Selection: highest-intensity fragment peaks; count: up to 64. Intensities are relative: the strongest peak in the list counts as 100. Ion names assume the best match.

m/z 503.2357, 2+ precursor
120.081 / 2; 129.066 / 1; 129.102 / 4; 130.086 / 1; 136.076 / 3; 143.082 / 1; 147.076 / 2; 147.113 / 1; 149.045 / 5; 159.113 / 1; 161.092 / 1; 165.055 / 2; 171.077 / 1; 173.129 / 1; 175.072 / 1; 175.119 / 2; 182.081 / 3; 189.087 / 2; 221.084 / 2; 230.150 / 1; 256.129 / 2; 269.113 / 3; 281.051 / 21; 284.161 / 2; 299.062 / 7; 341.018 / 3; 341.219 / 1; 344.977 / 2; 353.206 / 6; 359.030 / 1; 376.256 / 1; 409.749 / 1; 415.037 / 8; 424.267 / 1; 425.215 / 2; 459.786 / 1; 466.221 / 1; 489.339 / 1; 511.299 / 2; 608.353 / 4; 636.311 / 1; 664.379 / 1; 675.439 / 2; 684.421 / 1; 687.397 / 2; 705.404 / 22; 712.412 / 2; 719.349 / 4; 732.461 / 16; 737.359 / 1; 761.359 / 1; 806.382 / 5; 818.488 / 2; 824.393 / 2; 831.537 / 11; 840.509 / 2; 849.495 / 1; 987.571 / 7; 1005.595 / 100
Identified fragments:
- 136.076: imm Y
- 173.129: a2
- 182.081: y1
- 269.113: y2
- 425.215: b4
- 636.311: b6
- 719.349: b7-H2O
- 737.359: b7
- 806.382: b8-H2O
- 824.393: b8
Best match: ISHSPNTSY - fairly high
Chemical formula: C43H64N12O16
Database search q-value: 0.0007
Protein match: Angiomotin (AMOT, Q4VCS5)
Observed mass: 1004.457 Da
Probably mixed in: SSVGSVITKK (2+), giving y1 147.113, b2 175.072, y3 376.256, y4 489.339, y6 675.439, y7 732.461

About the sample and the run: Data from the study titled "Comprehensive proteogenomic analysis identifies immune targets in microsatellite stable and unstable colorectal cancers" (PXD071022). The sample comes from Homo sapiens. Conditions of this sample: material: primary tumor tissue (colon); clinical group: colorectal adenocarcinoma; extract: HLA class I peptides (W6/32 immunoprecipitation). The peptides were not produced by a protease digestion step. Spectra were acquired on Orbitrap Ascend.